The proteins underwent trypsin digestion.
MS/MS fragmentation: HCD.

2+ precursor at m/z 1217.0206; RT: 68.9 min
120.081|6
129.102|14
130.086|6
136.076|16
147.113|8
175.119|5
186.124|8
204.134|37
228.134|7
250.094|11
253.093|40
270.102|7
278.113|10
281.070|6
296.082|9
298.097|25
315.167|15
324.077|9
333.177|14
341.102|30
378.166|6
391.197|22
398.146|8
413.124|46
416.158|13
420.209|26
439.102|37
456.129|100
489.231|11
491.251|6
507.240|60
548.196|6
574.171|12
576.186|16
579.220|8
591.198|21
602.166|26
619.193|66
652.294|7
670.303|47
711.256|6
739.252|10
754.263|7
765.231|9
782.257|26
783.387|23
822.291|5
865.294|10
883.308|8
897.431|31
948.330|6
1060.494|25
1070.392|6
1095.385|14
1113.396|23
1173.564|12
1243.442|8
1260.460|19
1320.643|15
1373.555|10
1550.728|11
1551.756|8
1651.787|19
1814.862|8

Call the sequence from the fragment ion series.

In neutral form, the 2+ precursor at m/z 1217.0206 has a mass of 2432.027 Da.

y series (read from the C-terminus; start 19.018, water plus a proton):
y1 147.113: +128.095 = K
y2 204.134: +57.021 = G
y3 333.177: +129.043 = E
y4 420.209: +87.032 = S
y5 507.240: +87.031 = S
y6 670.303: +163.063 = Y
y7 783.387: +113.084 = L/I
y8 897.431: +114.044 = N
y9 1060.494: +163.063 = Y
y11 1320.643: +260.149 = a gap that may be F + L/I (this step gives no order)
y13 1550.728: +230.085 = a gap that may be E + T (this step gives no order)
y14 1651.787: +101.059 = T
y15 1814.862: +163.075 = Y
The gap from the last y ion to the whole peptide (MH+) is 618.17, which corresponds to an unread stretch

b series, reading in from the N-terminus, initial value a proton (1.007):
b(n) 341.102: +340.095 = an unread stretch
b(n) 456.129: +115.027 = D
b(n) 619.193: +163.064 = Y
b(n) 782.257: +163.064 = Y
b(n) 883.308: +101.051 = T
b(n) 1113.396: +230.088 = a gap that may be E + T (this step gives no order)
b(n) 1260.460: +147.064 = F
b(n) 1373.555: +113.095 = L/I

These singly charged ions give only part of the sequence: [340.095]DYYT[230.088]FLYNLYSSEGK. L is written for L/I.

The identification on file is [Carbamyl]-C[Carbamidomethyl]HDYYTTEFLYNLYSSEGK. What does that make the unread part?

340.095: [Carbamyl]-C[Carbamidomethyl]H, 340.095 by calculation
230.088: TE, 230.090 by calculation
Whole peptide: calculated 2432.027 Da, measured 2432.027.

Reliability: confident, 99%
Assigned peaks: 120.081 is imm F; 129.102 is y1-H2O; 130.086 is y1-NH3; 136.076 is imm Y; 147.113 is y1; 186.124 is y2-H2O; 204.134 is y2; 228.134 is NL internal; 253.093 is HD internal; 278.113 is YN internal; 315.167 is y3-H2O; 333.177 is y3; 341.102 is b2; 378.166 is TEF internal; 391.197 is LYN internal; 416.158 is HDY internal; 420.209 is y4; 456.129 is b3; 489.231 is y5-H2O; 491.251 is TEFL internal; 507.240 is y5; 579.220 is HDYY internal; 591.198 is a4; 619.193 is b4; 652.294 is y6-H2O; 670.303 is y6; 754.263 is a5; 782.257 is b5; 783.387 is y7; 865.294 is b6-H2O; 883.308 is b6; 897.431 is y8; 1060.494 is y9; 1095.385 is b8-H2O; 1113.396 is b8; 1260.460 is b9; 1320.643 is y11; 1373.555 is b10; 1550.728 is y13; 1651.787 is y14; 1814.862 is y15